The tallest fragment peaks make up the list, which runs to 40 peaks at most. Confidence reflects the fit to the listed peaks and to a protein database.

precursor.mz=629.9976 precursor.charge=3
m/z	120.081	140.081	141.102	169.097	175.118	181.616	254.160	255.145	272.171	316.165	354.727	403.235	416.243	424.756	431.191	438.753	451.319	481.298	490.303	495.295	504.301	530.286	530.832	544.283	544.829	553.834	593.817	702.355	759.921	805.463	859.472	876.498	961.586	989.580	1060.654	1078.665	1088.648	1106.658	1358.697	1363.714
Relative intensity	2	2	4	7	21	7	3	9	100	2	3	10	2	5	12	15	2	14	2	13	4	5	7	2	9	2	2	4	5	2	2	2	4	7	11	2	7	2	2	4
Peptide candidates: {"(+304.21)-RQFS(+79.97)ALVPAFDPR": 0.99}
Modifications: a TMTpro tag on the N-terminus and phosphorylation on S4 | Formula: C77[13C]7H132N21[15N]2O24P | Theoretical neutral mass: 1886.9729 Da | Intensity explained: 74% | Bonds covered: 4 of 12 | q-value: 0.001 | From protein: E3 ubiquitin-protein ligase HECTD1 (HECTD1, Q9ULT8) | Species: Homo sapiens | Order taken from the database: R1-L6, P8-D11
Peak identities:
120.081 → imm(F)
141.102 → int(PA-CO)
169.097 → int(PA)
175.118 → y_1+
254.160 → y_2-H2O+
255.145 → y_2-NH3+
272.171 → y_2+
316.165 → int(PAF)
403.235 → b_4-H3PO4++
431.191 → int(PAFD)
438.753 → b_5-H3PO4++
495.295 → b_6-H3PO4++
544.283 → b_6++
544.829 → b_7-H3PO4++
593.817 → b_7++
702.355 → y_6+
759.921 → b_11-H3PO4++
805.463 → b_4-H3PO4+
876.498 → b_5-H3PO4+
989.580 → b_6-H3PO4+
1088.648 → b_7-H3PO4+

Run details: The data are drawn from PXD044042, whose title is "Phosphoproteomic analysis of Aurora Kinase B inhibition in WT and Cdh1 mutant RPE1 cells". Organism: Homo sapiens. Recorded for this sample: strain: RPE1; material: cells; tmt mix: wild type and Cdh1 mutant, barasertib and untreated. The protease used was trypsin. Note that the data were acquired on Orbitrap Eclipse with HCD fragmentation.